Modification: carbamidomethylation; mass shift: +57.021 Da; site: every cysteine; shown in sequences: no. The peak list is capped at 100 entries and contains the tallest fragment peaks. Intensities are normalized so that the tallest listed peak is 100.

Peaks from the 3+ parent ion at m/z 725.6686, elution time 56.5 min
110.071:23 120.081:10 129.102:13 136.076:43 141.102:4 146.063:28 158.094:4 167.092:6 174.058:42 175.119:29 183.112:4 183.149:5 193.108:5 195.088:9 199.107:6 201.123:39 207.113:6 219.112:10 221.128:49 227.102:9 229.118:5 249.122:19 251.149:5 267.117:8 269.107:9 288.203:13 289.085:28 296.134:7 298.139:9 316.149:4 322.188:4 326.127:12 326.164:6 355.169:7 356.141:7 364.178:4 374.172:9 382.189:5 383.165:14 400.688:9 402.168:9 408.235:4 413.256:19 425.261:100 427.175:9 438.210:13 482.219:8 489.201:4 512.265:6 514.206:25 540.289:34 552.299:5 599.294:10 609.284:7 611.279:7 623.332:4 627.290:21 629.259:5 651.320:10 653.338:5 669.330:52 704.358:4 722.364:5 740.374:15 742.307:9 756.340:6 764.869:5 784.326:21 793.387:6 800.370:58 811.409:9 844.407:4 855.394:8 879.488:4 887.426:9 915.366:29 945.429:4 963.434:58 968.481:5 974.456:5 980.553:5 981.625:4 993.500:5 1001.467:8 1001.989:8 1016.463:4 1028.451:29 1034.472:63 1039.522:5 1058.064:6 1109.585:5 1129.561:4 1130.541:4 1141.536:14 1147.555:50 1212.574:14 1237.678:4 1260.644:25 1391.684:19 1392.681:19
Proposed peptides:
1) (ac)-MDISTGHMILAYMEDHLR (confidence 0.99)
Modifications: acetylation on the N-terminus | Elemental formula: C93H147N25O29S3 | Calculated monoisotopic mass: 2173.9959 Da | Explained intensity: 71% | Bonds covered: 17 of 17 | From protein: Receptor-type tyrosine-protein phosphatase-like N (PTPRN, Q16849) | Observed mass: 2173.984 Da | Order not shown by the fragments: none
Interpreted peaks: 110.071 [imm H], 136.076 [imm Y], 146.063 [a1+], 158.094 [y1-NH3+], 167.092 [int. GH-CO], 174.058 [b1+], 175.119 [y1+], 183.112 [int. IS-H2O], 195.088 [int. GH], 201.123 [int. IS], 229.118 [int. DI], 251.149 [int. HL], 269.107 [int. HM], 288.203 [y2+], 289.085 [b2+], 296.134 [int. TGH], 298.139 [int. DIS-H2O], 316.149 [int. DIS], 326.127 [int. GHM], 326.164 [y5-H2O++], 374.172 [a3+], 382.189 [int. HMI], 383.165 [int. STGH], 400.688 [y6++], 402.168 [b3+], 408.235 [y3-NH3+], 425.261 [y3+], 427.175 [int. TGHM], 482.219 [y7++], 489.201 [b4+], 540.289 [y4+], 629.259 [b6-H2O+], 651.320 [y5-H2O+], 669.330 [y5+], 764.869 [y12++], 784.326 [b7+], 793.387 [y13++], 800.370 [y6+], 887.426 [y15++], 915.366 [b8+], 945.429 [y7-H2O+], 963.434 [y7+], 1001.467 [y17++], 1016.463 [y8-H2O+], 1028.451 [b9+], 1034.472 [y8+], 1141.536 [b10+], 1147.555 [y9+], 1212.574 [b11+], 1260.644 [y10+], 1391.684 [y11+], 1392.681 [y11+ 13C]

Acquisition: Sampled organism(s): Homo sapiens. Fragmentation technique: HCD.